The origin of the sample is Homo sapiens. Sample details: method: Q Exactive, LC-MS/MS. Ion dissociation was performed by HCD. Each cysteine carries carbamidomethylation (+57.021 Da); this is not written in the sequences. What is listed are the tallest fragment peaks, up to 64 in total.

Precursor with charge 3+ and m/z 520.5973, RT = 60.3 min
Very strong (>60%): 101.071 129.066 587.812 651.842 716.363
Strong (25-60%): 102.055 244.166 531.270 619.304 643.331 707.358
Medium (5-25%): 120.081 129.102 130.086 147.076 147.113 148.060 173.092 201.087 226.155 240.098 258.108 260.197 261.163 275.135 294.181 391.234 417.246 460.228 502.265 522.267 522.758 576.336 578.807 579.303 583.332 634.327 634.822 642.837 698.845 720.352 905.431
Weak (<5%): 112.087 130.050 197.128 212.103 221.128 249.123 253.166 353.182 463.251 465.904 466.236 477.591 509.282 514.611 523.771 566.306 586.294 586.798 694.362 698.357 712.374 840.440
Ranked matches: {"GAEQLRGQTSDRLE": "confident"}
Intensity explained: 74%; Bond coverage: 10 of 13; Precursor neutral mass: 1558.770 Da
Ion assignments: {"a2": 101.071, "imm E": 102.055, "imm R-NH3": 112.087, "b2": 129.066, "y1-H2O": 130.050, "y1": 148.060, "AE-CO internal": 173.092, "AE internal": 201.087, "b3-H2O": 240.098, "b3": 258.108, "y3": 417.246, "y9-H2O^2": 522.267, "y9-NH3^2": 522.758, "y9^2": 531.270, "y10-H2O^2": 578.807, "y10-NH3^2": 579.303, "y10^2": 587.812, "y5": 619.304, "y11-H2O^2": 642.837, "y11-NH3^2": 643.331, "y11^2": 651.842, "b7-H2O": 694.362, "b13-NH3^2": 698.357, "y12-H2O^2": 707.358, "b7": 712.374, "y12^2": 716.363, "y6": 720.352, "b8": 840.440, "y8": 905.431}